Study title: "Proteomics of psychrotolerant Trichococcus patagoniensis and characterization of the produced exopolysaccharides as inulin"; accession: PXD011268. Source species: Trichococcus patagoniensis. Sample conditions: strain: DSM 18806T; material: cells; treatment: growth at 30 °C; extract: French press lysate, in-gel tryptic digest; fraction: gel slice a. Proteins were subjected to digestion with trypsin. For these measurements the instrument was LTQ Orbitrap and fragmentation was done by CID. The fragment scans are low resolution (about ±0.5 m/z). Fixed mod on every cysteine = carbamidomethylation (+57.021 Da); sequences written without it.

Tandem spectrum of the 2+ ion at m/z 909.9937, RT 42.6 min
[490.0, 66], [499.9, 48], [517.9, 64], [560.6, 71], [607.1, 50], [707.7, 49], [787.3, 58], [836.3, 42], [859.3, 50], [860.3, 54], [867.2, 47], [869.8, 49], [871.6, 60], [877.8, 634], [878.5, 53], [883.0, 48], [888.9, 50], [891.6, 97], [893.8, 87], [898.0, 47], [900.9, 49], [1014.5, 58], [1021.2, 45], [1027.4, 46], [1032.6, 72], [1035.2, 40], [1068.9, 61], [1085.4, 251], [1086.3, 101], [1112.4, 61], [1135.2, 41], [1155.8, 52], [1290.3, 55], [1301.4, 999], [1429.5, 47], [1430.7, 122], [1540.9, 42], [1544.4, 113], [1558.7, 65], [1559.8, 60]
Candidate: LM[+15.9949]GAEPGDLLVFVADKK
P(correct): 99%
Next best: none close
Mods: oxidation on M2; Theoretical neutral mass: 1817.9597 Da; Precursor error: +7.2 ppm; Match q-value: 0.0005; Species: Trichococcus patagoniensis; Measured neutral mass: 1817.973 Da
Labelled peaks: a5 490.0 | b5-H2O 499.9 | b8 787.3 | parent-H2O++ 900.9 | y9-H2O 1014.5 | y9 1032.6 | b11 1112.4 | y12 1301.4 | b14 1429.5 | y13 1430.7 | b15 1544.4 | y15 1558.7 | y15 iso1 1559.8